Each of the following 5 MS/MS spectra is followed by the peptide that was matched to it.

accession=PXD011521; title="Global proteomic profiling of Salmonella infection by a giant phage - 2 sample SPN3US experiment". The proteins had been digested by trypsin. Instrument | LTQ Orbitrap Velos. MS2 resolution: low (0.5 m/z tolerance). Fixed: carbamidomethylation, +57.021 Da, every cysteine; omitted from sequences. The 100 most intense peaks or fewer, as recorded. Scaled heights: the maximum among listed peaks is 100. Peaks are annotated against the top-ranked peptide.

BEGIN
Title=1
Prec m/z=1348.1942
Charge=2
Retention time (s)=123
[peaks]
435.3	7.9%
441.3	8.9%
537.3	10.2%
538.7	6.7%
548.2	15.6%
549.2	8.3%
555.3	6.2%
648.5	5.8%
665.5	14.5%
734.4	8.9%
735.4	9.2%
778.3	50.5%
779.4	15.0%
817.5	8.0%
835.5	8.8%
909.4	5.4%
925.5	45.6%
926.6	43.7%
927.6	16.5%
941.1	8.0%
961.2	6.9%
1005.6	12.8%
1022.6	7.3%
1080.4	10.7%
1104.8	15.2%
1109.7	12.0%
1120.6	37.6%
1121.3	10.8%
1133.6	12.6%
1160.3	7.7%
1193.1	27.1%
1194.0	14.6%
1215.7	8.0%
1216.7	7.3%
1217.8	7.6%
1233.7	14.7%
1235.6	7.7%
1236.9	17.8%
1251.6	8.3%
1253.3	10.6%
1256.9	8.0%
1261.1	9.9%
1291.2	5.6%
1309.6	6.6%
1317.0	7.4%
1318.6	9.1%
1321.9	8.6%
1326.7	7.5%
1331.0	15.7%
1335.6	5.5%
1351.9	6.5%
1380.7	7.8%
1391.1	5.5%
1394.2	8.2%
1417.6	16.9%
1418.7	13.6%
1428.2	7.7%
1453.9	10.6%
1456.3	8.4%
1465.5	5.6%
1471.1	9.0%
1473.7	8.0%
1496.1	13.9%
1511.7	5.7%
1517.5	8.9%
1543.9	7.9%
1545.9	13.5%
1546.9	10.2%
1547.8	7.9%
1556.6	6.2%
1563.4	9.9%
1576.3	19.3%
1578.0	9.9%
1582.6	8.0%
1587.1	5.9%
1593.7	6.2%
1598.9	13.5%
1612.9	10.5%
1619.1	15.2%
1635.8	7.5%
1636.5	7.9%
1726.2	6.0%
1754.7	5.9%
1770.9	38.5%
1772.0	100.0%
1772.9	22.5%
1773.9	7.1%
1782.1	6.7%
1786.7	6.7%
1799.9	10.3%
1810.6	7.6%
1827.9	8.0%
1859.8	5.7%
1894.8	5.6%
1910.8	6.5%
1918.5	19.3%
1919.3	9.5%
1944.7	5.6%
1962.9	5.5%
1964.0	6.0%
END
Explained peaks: 537.3 b(5), 548.2 y(6), 648.5 b(6)-17, 665.5 b(6), 734.4 y(8), 778.3 b(7), 779.4 b(7) M+1, 835.5 y(9), 925.5 b(8), 1005.6 y(11) or b(9)-17, 1022.6 b(9), 1080.4 y(22)^2+, 1120.6 y(12), 1133.6 b(11)-17, 1215.7 y(13)-18, 1233.7 y(13), 1417.6 y(15), 1418.7 y(15) M+1, 1545.9 y(16), 1546.9 y(16) M+1, 1598.9 y(17)-18, 1770.9 y(19)
Peptide matches:
1. (-17.03)-QISPQQLFPGAQAIIDGLTSVGGDTAK	secure
Mods: cyclisation to pyroglutamate on the N-terminus
Formula: C119H191N31O40
Monoisotopic mass: 2694.3865 Da
Backbone bonds with an ion: 12 of 26

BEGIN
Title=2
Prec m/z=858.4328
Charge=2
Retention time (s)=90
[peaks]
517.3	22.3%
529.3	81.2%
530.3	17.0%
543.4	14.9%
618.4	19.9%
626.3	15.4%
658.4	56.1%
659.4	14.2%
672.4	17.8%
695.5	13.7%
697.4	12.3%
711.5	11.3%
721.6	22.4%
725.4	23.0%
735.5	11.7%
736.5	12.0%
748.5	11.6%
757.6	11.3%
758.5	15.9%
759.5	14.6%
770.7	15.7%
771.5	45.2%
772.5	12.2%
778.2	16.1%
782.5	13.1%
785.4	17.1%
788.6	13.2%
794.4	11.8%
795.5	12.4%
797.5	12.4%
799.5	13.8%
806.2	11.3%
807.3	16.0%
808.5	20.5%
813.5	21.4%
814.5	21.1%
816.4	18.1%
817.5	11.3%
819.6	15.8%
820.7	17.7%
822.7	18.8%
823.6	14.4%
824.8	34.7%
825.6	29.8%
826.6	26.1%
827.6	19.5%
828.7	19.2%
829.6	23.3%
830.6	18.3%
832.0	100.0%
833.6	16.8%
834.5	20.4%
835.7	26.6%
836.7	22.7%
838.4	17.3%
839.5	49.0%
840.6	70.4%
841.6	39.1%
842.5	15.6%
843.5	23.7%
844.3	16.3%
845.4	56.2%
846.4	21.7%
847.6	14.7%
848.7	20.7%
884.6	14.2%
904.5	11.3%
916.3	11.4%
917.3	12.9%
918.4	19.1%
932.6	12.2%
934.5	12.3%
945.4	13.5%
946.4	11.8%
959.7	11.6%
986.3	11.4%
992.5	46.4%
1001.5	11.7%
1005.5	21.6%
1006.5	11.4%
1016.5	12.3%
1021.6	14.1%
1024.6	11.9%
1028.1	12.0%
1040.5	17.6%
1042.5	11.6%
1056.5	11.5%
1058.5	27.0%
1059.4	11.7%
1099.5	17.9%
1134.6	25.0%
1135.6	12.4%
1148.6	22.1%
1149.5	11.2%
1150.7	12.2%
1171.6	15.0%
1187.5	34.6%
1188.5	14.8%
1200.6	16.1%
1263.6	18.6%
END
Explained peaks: 529.3 y(5), 530.3 y(5) M+1, 658.4 y(6), 659.4 y(6) M+1, 771.5 y(7), 772.5 y(7) M+1, 945.4 b(8), 1005.5 y(9), 1006.5 y(9) M+1, 1040.5 b(9)-18, 1058.5 b(9), 1059.4 b(9) M+1, 1134.6 y(10), 1135.6 y(10) M+1, 1187.5 b(10), 1188.5 b(10) M+1
Peptide matches:
1. FYSAIESFLEPAVSR	probable
Mods: none
Formula: C80H118N18O24
Monoisotopic mass: 1714.8566 Da
Backbone bonds with an ion: 5 of 14

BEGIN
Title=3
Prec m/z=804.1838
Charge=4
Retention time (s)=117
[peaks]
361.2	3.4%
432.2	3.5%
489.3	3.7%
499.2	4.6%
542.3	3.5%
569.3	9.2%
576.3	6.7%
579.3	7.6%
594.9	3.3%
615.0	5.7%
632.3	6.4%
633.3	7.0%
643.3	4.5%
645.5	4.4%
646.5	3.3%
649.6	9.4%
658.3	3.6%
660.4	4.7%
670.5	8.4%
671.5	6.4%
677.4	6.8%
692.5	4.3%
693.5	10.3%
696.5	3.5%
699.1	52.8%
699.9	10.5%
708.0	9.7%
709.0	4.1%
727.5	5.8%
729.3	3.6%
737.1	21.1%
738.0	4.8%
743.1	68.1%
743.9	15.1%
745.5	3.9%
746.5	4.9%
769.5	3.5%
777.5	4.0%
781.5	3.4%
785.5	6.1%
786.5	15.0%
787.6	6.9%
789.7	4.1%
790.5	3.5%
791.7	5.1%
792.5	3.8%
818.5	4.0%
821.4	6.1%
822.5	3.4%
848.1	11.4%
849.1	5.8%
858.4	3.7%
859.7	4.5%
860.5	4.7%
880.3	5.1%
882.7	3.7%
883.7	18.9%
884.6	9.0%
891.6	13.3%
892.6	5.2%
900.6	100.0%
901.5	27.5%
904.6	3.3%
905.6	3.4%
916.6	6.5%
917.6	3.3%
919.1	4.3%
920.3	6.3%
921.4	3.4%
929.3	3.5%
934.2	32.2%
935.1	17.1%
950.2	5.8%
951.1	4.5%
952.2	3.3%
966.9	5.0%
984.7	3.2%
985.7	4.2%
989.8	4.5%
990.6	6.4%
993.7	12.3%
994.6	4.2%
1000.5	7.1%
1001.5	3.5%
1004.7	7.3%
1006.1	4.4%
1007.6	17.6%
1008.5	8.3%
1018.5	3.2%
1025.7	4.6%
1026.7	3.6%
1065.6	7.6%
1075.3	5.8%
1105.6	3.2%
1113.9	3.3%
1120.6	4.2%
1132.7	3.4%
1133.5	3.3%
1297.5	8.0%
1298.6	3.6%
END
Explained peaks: 489.3 y(4), 569.3 b(6), 576.3 y(5), 670.5 b(7), 677.4 y(6), 708.0 b(15)^2+, 727.5 b(8), 891.6 y(8), 892.6 y(8) M+1, 900.6 y(17)^2+, 934.2 b(20)^2+, 993.7 y(19)^2+, 1004.7 y(9), 1065.6 b(12)
Peptide matches:
1. LDVAGITGPVAAYSVPANIGELTLTLTSEVNK	probable
Mods: none
Formula: C143H237N35O48
Monoisotopic mass: 3212.7180 Da
Backbone bonds with an ion: 12 of 31

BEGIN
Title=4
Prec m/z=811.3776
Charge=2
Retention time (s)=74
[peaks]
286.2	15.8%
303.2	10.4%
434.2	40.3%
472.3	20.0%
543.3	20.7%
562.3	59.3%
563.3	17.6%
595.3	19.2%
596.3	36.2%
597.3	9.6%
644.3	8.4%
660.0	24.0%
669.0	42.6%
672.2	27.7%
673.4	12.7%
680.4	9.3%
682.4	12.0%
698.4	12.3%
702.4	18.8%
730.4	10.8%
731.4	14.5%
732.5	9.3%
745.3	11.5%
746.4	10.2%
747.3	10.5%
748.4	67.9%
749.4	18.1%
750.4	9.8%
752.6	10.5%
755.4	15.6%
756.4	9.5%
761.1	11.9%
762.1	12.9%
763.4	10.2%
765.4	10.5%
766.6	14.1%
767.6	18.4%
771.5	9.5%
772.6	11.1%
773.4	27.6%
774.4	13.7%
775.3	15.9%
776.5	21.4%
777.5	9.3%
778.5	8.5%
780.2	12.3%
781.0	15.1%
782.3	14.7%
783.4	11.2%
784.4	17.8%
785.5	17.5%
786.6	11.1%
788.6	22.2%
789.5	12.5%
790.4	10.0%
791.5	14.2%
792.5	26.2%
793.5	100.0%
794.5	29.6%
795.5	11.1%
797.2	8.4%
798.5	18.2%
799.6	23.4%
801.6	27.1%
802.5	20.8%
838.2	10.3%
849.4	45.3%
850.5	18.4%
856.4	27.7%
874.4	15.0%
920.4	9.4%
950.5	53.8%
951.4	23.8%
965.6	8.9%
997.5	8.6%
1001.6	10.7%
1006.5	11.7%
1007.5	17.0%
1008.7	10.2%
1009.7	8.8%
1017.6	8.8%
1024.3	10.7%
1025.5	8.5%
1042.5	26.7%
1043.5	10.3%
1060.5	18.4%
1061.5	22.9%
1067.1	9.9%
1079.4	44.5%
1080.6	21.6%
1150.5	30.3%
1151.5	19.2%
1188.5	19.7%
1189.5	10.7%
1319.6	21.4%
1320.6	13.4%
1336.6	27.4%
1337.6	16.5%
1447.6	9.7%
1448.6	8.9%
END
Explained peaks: 286.2 b(2), 303.2 y(2), 434.2 y(3), 472.3 b(3), 543.3 b(4), 562.3 y(4), 563.3 y(4) M+1, 644.3 a(5), 669.0 y(10)^2+, 672.2 b(5), 673.4 b(5) M+1, 748.4 y(5), 749.4 y(5) M+1, 755.4 b(6)-18, 756.4 b(6)-18 M+1, 762.1 y(11)^2+, 773.4 b(6), 774.4 b(6) M+1, 849.4 y(6), 850.5 y(6) M+1, 874.4 b(7), 950.5 y(7), 951.4 y(7) M+1, 1042.5 b(8)-18, 1043.5 b(8)-18 M+1, 1060.5 b(8), 1061.5 y(8)-18, 1079.4 y(8), 1080.6 y(8) M+1, 1150.5 y(9), 1151.5 y(9) M+1, 1188.5 b(9), 1189.5 b(9) M+1, 1319.6 b(10), 1320.6 b(10) M+1, 1336.6 y(10), 1337.6 y(10) M+1, 1447.6 b(11), 1448.6 b(11) M+1
Peptide matches:
1. VWWAETTWQMQR	secure
Mods: none
Formula: C75H104N20O19S
Monoisotopic mass: 1620.7507 Da
Backbone bonds with an ion: 11 of 11

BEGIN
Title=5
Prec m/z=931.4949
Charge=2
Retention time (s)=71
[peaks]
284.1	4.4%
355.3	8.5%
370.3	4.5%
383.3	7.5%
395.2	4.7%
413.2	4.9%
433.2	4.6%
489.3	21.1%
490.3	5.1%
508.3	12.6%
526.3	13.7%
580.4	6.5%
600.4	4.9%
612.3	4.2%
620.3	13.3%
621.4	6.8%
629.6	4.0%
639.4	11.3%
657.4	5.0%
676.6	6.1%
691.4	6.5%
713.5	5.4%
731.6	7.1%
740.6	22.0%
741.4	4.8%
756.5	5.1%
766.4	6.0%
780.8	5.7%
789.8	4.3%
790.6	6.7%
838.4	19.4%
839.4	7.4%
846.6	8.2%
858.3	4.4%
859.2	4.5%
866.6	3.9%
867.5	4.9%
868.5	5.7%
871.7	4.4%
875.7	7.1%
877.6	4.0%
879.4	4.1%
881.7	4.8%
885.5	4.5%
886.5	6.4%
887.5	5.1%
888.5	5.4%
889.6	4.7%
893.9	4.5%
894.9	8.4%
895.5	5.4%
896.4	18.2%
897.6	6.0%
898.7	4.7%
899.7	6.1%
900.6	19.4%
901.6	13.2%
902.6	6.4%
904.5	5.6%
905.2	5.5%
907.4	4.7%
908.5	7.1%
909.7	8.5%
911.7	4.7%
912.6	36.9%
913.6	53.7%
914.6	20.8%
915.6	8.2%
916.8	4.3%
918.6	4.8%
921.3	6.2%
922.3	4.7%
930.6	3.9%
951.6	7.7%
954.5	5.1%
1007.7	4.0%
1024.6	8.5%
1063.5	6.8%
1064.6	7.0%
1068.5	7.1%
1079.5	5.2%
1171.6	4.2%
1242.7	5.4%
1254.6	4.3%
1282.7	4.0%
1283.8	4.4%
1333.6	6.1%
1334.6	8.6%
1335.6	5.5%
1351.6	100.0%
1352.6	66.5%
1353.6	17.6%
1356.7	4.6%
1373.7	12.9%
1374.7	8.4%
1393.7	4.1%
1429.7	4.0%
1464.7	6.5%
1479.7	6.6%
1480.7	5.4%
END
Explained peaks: 370.3 a(5), 489.3 y(5), 490.3 y(5) M+1, 620.3 y(6), 621.4 y(6) M+1, 691.4 y(7), 838.4 y(8), 839.4 y(8) M+1, 846.6 y(17)^2+, 896.4 y(18)^2+, 951.6 y(9), 1024.6 b(11), 1064.6 y(10), 1171.6 b(12), 1242.7 b(13), 1356.7 b(14)-17, 1373.7 b(14), 1374.7 b(14) M+1, 1393.7 y(13), 1464.7 y(14)
Peptide matches:
1. AVAGVANNTLIFAMPGSTK	secure
Mods: none
Formula: C82H136N22O25S
Monoisotopic mass: 1860.9768 Da
Backbone bonds with an ion: 10 of 18